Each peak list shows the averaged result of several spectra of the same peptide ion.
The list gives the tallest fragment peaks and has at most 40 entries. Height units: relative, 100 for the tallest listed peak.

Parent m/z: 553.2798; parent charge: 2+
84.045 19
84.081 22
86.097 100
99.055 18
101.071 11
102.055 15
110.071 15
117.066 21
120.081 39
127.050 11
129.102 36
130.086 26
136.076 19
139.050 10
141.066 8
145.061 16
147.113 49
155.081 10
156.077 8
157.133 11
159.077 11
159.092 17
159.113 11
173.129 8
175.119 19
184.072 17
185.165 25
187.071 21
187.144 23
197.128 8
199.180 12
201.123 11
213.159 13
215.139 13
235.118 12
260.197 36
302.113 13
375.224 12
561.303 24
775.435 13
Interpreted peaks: y1 (147.113), y2 (260.197), y3 (375.224), y4 (561.303), y6 (775.435), b2 (145.061), y1-H2O (129.102), y1-NH3 (130.086), b2-H2O (127.050), b3-H2O (184.072), a2 (117.066), int(GE-CO) (159.077), int(GE) (187.071), int(TI-CO) (187.144), int(TI-H2O) (197.128), int(TI) (215.139), int(WD) (302.113), imm. E-H2O (84.045), imm. K-NH3 (84.081), imm. L/I (86.097), imm. E (102.055), imm. W (159.092)
Proposed peptide: GSGETIWDIK (0.99)
Matched intensity: 67%
Bond coverage: 6 of 9

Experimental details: The biological material was derived from Escherichia coli. The spectra were recorded with HCD fragmentation.